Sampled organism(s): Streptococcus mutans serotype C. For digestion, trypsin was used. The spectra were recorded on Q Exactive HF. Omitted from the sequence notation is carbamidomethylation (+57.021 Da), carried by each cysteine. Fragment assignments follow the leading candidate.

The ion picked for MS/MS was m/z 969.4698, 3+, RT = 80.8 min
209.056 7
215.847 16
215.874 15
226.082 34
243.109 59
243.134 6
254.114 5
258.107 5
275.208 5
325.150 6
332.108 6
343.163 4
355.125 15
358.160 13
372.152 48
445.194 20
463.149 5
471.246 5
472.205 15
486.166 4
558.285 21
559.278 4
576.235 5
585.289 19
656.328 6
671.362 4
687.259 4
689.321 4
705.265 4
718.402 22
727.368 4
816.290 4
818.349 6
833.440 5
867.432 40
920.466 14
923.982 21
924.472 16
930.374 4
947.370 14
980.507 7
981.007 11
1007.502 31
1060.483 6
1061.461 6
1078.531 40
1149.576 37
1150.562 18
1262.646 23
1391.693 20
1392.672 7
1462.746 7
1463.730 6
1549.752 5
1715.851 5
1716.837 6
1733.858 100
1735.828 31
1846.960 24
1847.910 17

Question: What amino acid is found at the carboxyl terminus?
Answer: It is lysine (K).

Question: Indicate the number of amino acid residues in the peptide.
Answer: Residue count: 27.

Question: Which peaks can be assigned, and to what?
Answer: 226.082: b2-NH3; 243.109: b2; 243.134: internal EL; 258.107: internal QE; 275.208: y2; 332.108: internal SDE; 343.163: internal PSSA; 355.125: b3-NH3; 358.160: internal DEL; 372.152: b3; 445.194: internal SDEL; 463.149: internal EMSD; 471.246: internal DELI; 472.205: internal PSSAE; 486.166: b4-NH3; 585.289: internal PSSAEL; 705.265: b6; 718.402: y6; 816.290: b7-H2O; 833.440: y7; 867.432: y17 2+; 920.466: y8; 923.982: y18 2+; 947.370: b8; 980.507: y19 2+; 981.007: y19 2+ iso1; 1007.502: y9; 1078.531: y10; 1149.576: y11; 1150.562: y22-NH3 2+; 1262.646: y12; 1391.693: y13; 1462.746: y14; 1549.752: y15; 1715.851: y17-H2O; 1716.837: y17-NH3; 1733.858: y17; 1846.960: y18

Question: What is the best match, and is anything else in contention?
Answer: {"NQEMSDELILPSSAELAASSDSNIEKK": 0.99}

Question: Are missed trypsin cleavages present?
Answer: 1 left uncut: after K26.

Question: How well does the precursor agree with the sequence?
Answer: The mass error is +0.4 ppm, as the calculated m/z is 969.4694.

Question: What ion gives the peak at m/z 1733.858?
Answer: For m/z 1733.858, the assignment is y17: the last 17 residues (PSSAELAASSDSNIEKK), charge 1+.